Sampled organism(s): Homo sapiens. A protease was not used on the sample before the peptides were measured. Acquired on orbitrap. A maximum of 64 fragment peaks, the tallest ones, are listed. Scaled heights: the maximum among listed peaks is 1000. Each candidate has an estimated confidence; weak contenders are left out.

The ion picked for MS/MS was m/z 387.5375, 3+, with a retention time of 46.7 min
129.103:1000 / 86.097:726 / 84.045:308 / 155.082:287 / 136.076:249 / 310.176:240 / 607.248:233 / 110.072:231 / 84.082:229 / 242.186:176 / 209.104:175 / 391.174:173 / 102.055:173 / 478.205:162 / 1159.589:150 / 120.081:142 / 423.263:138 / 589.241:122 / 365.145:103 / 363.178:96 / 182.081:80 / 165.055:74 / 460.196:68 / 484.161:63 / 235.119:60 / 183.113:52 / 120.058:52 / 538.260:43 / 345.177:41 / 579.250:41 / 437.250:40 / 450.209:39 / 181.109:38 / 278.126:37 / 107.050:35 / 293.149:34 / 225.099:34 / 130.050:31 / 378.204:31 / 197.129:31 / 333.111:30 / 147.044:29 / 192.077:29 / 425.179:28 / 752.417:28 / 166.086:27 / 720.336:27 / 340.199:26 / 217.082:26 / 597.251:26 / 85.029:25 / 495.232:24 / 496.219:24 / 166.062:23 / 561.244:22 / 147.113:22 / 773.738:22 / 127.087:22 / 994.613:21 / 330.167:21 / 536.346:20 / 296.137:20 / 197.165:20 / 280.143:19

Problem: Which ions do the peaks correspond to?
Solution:
84.045 → E-H2O immonium
84.082 → K-NH3 immonium
86.097 → L/I immonium
102.055 → a1
110.072 → H immonium
136.076 → Y immonium
182.081 → y1
278.126 → AHS-H2O internal
280.143 → AAH internal
293.149 → y2-NH3
296.137 → AHS internal
310.176 → y2
330.167 → SEI internal
391.174 → b4-H2O
423.263 → y3
425.179 → AHSE internal
478.205 → b5-H2O
496.219 → b5
536.346 → y4
607.248 → b6-H2O
720.336 → b7-H2O
752.417 → y6

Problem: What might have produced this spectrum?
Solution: EAAHSEILKY
Est. probability: 99%